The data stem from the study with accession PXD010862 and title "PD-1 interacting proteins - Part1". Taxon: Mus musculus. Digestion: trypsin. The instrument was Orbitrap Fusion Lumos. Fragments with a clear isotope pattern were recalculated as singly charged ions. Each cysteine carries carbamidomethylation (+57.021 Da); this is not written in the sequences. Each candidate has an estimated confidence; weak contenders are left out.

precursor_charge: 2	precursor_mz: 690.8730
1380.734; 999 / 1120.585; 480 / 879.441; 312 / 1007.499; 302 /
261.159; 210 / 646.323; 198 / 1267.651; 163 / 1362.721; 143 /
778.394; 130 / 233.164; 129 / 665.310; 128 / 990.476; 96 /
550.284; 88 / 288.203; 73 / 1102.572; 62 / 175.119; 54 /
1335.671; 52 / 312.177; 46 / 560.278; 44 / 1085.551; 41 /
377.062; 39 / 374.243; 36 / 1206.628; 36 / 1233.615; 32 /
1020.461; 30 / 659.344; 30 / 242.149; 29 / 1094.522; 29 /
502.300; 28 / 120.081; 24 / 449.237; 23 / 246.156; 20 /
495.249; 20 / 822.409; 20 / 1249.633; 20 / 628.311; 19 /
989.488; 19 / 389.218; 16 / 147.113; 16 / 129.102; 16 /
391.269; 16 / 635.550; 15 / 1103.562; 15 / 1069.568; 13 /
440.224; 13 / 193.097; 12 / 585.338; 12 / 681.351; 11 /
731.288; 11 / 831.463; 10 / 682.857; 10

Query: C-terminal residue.
Arginine, R.

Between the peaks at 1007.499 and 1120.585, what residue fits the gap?
For a gap of 113.086, the match is leucine or isoleucine (L/I), with residue mass 113.084.

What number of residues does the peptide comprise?
Length: 11 residues.

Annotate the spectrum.
120.08  Imm-F
175.12  y1
233.16  a2
242.15  int LQ
261.16  b2
312.18  y2
374.24  b3
389.22  int FLQ
440.22  y7^2+
449.24  y3
495.25  y8-H2O^2+
502.30  b4
550.28  y4
585.34  b5-H2O
665.31  y5
778.39  y6
831.46  b7
879.44  y7
989.49  y8-H2O
990.48  y8-NH3
1007.50  y8
1069.57  b9
1102.57  y9-H2O
1103.56  y9-NH3
1120.59  y9
1206.63  b10
1249.63  y10-H2O
1267.65  y10
1380.73  prec

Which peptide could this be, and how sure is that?
IFLQTLDTHHR
Certainty: 0.99